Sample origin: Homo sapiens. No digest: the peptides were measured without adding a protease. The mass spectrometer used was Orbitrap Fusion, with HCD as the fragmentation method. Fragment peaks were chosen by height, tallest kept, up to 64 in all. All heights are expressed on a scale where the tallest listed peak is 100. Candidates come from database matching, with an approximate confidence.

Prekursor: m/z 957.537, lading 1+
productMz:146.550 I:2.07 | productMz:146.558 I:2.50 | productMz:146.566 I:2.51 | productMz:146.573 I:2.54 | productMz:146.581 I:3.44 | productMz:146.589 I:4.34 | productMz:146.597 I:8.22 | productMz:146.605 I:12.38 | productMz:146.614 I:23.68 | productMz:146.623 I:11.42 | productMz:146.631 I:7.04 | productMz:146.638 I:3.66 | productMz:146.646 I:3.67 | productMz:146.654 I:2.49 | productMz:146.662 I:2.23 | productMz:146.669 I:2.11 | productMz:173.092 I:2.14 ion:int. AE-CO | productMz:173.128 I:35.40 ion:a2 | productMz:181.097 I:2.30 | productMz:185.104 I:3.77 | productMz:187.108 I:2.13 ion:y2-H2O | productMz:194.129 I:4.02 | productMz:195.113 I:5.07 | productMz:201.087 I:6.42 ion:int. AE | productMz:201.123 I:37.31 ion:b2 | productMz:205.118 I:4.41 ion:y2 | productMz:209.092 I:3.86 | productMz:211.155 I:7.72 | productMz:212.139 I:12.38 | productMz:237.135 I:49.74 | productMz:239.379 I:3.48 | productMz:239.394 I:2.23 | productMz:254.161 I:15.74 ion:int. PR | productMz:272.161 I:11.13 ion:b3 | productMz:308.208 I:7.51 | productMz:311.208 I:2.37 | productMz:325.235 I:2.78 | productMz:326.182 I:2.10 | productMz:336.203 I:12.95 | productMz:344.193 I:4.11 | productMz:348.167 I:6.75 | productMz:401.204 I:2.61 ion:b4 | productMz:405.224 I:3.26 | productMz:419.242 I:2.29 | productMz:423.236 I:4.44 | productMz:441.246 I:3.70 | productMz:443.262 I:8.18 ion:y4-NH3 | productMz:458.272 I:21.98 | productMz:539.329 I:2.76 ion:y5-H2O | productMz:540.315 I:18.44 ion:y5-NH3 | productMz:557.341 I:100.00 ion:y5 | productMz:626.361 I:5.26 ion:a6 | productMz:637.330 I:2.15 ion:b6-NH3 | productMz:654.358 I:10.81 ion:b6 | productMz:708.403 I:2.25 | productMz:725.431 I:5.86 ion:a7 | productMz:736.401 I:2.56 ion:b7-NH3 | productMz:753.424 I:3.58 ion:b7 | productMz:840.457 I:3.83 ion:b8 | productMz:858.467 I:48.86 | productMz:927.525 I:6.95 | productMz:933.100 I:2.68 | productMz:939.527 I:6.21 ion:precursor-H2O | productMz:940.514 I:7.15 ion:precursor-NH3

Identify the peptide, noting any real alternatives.
- SLAEPRVSV, high

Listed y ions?
y2 and y5.